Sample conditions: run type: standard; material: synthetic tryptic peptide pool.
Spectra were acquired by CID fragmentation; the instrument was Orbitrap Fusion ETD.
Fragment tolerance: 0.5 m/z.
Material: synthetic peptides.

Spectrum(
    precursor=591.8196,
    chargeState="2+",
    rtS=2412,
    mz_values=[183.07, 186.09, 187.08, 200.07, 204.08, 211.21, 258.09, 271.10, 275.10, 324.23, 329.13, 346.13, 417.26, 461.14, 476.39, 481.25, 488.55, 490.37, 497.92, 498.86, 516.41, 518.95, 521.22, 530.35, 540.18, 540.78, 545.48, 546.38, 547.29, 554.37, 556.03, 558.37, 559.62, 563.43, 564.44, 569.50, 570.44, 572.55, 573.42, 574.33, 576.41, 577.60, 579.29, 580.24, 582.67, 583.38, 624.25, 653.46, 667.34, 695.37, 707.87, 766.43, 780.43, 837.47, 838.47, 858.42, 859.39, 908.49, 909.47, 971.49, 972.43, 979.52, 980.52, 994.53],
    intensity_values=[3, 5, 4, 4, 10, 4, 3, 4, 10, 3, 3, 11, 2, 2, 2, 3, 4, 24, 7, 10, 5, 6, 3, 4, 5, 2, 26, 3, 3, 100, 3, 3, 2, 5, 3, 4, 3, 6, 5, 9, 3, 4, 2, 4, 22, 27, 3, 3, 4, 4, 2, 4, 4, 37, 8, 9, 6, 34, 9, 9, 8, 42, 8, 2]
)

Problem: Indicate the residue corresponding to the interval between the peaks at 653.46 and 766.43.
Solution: Measured gap 112.97 versus residue mass 113.08: a match to leucine or isoleucine (L/I).

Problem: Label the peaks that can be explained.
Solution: 204.08 y2 +QG | 275.10 y3 +A | 346.13 y4 +A | 417.26 y5 +A | 530.35 y6 +L | 667.34 y7 +H | 780.43 y8 +L | 994.53 y10 +TL | 516.41 b5 | 653.46 b6 +H | 766.43 b7 +L | 837.47 b8 +A | 908.49 b9 +A | 979.52 b10 +A | 490.37 b10^2 | 186.09 y2-18 | 258.09 y3-17 | 329.13 y4-17 | 554.37 b11^2 or y11-18^2 | 582.67 precursor-18^2 | 838.47 b8 isotope | 909.47 b9 isotope | 980.52 b10 isotope

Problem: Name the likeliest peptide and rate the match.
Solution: GMTLLHLAAAQG 0.99

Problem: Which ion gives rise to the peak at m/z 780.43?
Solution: That's y8 at m/z 780.43, in other words the last 8 residues (LHLAAAQG), charge 1+.

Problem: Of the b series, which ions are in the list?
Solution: b5, b6, b7, b8, b9 and b10.